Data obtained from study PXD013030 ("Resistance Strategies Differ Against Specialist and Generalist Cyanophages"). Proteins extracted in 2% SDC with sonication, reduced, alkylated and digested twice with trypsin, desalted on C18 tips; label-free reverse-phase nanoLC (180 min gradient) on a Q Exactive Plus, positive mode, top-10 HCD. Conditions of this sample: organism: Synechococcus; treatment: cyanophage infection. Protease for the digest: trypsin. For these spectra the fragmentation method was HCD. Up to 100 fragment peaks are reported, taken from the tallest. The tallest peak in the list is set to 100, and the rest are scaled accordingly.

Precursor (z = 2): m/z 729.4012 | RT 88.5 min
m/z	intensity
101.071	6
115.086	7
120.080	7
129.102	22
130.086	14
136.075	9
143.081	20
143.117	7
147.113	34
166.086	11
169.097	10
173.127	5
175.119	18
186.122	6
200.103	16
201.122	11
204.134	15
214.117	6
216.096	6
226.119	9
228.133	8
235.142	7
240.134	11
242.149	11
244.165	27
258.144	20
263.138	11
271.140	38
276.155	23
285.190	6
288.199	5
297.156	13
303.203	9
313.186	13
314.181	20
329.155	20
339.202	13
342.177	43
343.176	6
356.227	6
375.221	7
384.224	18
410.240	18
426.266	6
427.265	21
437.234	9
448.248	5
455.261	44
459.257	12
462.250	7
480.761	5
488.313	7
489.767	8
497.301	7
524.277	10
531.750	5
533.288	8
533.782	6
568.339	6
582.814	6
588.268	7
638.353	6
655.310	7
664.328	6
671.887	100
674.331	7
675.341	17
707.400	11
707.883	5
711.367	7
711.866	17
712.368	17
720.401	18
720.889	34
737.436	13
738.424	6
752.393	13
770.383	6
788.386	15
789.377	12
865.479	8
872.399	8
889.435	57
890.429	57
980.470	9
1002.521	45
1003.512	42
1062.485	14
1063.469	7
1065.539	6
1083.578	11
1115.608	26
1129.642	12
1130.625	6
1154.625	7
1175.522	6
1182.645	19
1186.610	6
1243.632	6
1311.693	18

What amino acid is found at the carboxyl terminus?
Lysine, i.e. K.

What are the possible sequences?
N(+0.98)GRPVLVGTTSVEK
Confidence: 99%
Not ruled out: none in contention

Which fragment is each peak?
129.102: y1-18 | 130.086: y1-17 | 147.113: y1 | 258.144: y2-18 | 276.155: y2 | 329.155: b3 | 375.221: y3 | 448.248: b9(2+) | 462.250: y4 | 489.767: b10-18(2+) | 533.288: b11-18(2+) | 533.782: b11-17(2+) | 582.814: b12-18(2+) | 638.353: b6 | 671.887: y13(2+) | 720.401: precursor-18(2+) | 720.889: precursor-17(2+) | 737.436: b7 | 1083.578: b11 | 1129.642: y11 | 1182.645: b12 | 1311.693: b13

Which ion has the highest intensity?
It is y13(2+) at m/z 671.887: the last 13 residues (GRPVLVGTTSVEK), charge 2+.